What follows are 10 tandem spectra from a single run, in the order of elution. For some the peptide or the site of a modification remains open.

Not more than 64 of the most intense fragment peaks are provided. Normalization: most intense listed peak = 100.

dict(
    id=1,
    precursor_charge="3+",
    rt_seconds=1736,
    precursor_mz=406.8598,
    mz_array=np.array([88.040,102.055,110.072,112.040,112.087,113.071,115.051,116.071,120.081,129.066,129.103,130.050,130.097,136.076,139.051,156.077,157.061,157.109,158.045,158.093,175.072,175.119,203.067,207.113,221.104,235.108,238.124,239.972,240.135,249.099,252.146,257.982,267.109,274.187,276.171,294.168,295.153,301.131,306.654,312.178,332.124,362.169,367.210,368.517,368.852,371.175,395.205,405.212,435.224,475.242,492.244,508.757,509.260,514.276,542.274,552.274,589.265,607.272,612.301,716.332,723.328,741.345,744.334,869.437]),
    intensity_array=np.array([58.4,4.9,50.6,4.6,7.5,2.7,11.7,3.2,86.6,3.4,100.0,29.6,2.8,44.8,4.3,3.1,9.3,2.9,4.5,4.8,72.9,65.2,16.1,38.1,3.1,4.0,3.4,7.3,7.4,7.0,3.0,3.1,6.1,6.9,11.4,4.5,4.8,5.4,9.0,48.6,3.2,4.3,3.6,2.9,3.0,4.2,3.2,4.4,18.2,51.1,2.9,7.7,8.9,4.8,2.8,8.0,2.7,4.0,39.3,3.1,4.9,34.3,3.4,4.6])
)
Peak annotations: 102.06: immonium E, 110.07: immonium H, 112.04: b(1), 112.09: immonium R-NH3, 120.08: immonium F, 136.08: immonium Y, 157.11: y(1)-H2O, 158.09: y(1)-NH3, 175.12: y(1), 238.12: y(3)++, 294.17: y(2)-H2O, 295.15: y(2)-NH3, 312.18: y(2), 475.24: y(3), 744.33: b(6)
Hits:
1. (-17.03)-QAFREEYHR	30%

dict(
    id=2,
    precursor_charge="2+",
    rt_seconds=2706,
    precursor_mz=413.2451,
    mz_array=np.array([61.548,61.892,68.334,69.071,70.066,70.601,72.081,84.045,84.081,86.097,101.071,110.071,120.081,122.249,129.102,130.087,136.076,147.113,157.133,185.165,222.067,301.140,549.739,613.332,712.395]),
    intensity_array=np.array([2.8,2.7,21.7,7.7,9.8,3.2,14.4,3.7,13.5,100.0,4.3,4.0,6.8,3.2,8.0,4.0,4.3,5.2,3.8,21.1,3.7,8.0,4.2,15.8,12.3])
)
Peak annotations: 72.08: immonium V, 84.05: immonium E-H2O, 84.08: immonium K-NH3, 86.10: immonium L/I, 110.07: immonium H, 129.10: y(1)-H2O, 130.09: y(1)-NH3, 147.11: y(1), 185.17: a(2), 613.33: y(5), 712.40: y(6)
Hits:
1. LVHEISK	60%

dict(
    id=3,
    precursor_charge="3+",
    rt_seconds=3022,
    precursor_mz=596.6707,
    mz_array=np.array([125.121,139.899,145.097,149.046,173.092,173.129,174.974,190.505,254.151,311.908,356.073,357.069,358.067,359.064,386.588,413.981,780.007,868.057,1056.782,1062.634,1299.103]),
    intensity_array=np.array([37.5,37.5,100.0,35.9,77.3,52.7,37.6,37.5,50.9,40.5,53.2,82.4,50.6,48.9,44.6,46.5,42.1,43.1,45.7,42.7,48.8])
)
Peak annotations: no assignments
Hits: no peptide assigned

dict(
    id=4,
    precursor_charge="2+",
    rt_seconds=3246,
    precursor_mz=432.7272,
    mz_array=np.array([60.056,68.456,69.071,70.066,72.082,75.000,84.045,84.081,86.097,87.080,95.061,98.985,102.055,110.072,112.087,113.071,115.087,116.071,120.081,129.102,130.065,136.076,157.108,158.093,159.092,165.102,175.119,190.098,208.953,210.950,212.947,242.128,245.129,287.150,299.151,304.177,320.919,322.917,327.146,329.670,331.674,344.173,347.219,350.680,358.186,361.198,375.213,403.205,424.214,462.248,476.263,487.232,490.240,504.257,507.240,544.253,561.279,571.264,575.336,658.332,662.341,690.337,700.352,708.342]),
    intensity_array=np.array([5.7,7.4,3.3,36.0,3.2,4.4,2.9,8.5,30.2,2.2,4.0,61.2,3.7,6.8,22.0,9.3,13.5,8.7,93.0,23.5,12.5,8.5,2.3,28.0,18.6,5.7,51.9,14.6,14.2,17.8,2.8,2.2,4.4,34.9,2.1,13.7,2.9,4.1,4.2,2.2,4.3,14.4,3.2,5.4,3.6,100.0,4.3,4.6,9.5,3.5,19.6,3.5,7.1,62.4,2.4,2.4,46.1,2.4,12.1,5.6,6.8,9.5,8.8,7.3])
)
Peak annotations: no assignments
Hits: unknown

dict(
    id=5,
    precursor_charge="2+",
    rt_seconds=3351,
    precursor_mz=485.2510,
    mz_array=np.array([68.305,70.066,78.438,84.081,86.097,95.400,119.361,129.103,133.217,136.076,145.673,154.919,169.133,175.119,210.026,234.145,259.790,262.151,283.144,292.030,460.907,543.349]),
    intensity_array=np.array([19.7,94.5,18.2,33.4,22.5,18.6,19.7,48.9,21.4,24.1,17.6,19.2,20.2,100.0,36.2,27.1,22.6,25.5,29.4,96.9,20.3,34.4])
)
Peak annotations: no assignments
Hits: no peptide assigned

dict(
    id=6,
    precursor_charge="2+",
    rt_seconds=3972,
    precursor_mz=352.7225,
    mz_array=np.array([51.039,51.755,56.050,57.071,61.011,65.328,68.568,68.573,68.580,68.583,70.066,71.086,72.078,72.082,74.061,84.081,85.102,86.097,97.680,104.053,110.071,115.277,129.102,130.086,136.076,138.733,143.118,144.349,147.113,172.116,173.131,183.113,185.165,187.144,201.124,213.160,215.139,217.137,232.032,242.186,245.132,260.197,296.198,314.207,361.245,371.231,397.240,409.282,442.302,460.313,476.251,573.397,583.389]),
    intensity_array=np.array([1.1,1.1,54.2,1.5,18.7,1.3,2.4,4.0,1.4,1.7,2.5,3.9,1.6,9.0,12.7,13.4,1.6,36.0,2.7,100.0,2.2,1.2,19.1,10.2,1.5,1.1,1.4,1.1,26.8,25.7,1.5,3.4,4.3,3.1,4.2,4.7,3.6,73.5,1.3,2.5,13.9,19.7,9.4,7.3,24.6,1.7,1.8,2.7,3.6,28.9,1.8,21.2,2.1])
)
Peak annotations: no assignments
Hits: unknown

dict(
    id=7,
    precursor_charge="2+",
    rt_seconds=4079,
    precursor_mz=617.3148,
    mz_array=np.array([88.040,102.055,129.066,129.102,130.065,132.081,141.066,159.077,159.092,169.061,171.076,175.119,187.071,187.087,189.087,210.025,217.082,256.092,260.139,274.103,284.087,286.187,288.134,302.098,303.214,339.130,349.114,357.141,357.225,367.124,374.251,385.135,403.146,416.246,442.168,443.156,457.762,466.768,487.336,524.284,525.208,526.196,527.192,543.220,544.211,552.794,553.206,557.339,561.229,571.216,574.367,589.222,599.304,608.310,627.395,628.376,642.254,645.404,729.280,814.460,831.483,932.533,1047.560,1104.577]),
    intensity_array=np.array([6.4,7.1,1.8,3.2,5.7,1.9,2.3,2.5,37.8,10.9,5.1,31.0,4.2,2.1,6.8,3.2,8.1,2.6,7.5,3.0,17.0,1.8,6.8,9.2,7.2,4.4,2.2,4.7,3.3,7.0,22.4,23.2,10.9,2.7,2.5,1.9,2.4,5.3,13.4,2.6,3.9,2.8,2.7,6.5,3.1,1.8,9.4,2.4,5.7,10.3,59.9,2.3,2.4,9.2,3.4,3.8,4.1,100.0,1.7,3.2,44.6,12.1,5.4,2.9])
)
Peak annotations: 102.06: a(1), 159.08: a(2), 169.06: b(2)-H2O, 175.12: y(1), 187.07: b(2), 256.09: b(3)-H2O, 274.10: b(3), 524.28: y(9)++, 552.79: y(10)++, 608.31: precursor-H2O++, 1047.56: y(9), 1104.58: y(10)
Hits:
1. EGSFITPQAQR	30%

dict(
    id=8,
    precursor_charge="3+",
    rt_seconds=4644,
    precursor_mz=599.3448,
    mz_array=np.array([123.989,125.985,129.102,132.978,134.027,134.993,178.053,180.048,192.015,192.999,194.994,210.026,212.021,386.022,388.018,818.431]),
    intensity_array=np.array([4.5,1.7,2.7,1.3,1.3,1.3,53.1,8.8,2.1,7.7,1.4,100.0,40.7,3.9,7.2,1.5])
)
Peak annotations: no assignments
Hits: unknown

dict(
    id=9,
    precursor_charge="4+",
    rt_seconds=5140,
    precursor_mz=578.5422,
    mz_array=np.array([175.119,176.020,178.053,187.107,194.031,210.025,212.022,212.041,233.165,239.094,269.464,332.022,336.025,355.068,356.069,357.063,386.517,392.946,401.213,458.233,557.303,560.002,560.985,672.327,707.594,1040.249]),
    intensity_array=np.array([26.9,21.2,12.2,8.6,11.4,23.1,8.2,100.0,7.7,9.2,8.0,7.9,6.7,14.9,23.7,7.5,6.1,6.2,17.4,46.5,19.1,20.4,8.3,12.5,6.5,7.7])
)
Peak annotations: no assignments
Hits: no confident match

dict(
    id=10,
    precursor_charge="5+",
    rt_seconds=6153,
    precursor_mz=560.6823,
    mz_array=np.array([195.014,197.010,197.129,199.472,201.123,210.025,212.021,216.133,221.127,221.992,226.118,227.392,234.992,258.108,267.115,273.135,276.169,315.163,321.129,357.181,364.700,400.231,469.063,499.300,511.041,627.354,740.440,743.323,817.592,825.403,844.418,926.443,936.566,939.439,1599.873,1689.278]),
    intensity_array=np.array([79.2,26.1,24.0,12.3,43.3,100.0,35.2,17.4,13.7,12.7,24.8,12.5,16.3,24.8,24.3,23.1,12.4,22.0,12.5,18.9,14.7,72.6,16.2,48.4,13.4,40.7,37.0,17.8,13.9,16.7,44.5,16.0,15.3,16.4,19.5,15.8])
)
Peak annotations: no assignments
Hits: not identified

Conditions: Organisms in this study: Leishmania tarentolae and Trypanosoma cruzi cruzi. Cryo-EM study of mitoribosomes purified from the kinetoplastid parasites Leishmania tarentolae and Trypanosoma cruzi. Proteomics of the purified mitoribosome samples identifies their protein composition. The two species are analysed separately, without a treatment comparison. Digestion: trypsin. For these measurements the instrument was Q Exactive.